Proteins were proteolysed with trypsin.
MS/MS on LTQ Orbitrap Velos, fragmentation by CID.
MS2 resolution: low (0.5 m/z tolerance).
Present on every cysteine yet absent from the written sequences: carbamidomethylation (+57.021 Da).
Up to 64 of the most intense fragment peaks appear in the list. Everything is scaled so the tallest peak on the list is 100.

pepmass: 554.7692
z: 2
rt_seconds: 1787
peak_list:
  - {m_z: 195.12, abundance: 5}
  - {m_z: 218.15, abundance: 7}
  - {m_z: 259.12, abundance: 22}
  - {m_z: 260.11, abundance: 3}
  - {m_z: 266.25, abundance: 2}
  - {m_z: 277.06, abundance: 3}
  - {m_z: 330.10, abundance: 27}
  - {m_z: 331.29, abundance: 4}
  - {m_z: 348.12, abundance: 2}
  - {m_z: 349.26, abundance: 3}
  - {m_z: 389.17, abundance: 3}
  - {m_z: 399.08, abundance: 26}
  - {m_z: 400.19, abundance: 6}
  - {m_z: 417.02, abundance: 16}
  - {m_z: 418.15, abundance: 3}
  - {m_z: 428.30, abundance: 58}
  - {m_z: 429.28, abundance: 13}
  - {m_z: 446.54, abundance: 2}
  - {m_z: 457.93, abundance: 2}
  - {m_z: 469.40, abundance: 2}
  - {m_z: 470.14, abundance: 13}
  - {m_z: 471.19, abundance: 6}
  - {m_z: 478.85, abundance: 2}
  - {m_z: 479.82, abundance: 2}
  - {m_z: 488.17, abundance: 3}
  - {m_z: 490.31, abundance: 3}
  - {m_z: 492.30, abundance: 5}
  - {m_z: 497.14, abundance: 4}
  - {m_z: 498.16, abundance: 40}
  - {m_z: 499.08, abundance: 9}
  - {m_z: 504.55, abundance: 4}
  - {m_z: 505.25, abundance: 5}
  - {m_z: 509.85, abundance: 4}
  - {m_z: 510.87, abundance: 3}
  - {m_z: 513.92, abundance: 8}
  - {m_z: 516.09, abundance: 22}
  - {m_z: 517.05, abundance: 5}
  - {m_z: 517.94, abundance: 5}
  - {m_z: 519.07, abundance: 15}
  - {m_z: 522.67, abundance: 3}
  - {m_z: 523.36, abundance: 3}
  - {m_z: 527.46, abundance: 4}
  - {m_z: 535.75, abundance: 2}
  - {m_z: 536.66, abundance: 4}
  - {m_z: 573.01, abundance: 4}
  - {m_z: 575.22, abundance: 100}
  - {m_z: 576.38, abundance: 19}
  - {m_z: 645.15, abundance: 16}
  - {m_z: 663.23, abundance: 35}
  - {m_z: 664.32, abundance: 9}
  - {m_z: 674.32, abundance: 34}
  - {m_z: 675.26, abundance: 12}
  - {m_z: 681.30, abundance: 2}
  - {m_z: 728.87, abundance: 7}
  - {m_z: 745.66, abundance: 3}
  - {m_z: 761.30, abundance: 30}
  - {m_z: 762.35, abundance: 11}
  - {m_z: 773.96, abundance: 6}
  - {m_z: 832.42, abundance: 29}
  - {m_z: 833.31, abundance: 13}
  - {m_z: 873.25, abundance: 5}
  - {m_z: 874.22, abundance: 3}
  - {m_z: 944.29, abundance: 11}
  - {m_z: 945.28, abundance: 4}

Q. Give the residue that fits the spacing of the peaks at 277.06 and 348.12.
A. Observed 71.06, residue mass 71.04, matched to alanine (A).

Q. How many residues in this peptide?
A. A total of 10 residues.

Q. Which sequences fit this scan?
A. EM[+15.9949]ASVM[+15.9949]PLAK
Estimated confidence: 99%

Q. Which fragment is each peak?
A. y2 = 218.15; b2-H2O = 259.12; b2 = 277.06; b3-H2O = 330.10; b3 = 348.12; b4-H2O or y8 2+ = 417.02; y4 = 428.30; y4 iso1 = 429.28; b5-H2O = 516.09; b5-H2O iso1 = 517.05; y5 = 575.22; y5 iso1 = 576.38; b6-H2O = 663.23; b6-H2O iso1 = 664.32; y6 = 674.32; y6 iso1 = 675.26; b6 = 681.30; y7 = 761.30; y7 iso1 = 762.35; y8 = 832.42; y8 iso1 = 833.31; b8-H2O = 873.25; b8-H2O iso1 = 874.22; b9-H2O = 944.29; b9-H2O iso1 = 945.28

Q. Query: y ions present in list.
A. y2, y4, y5, y6, y7 and y8.

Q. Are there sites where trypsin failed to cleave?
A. The peptide contains none.

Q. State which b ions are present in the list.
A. b2, b3 and b6.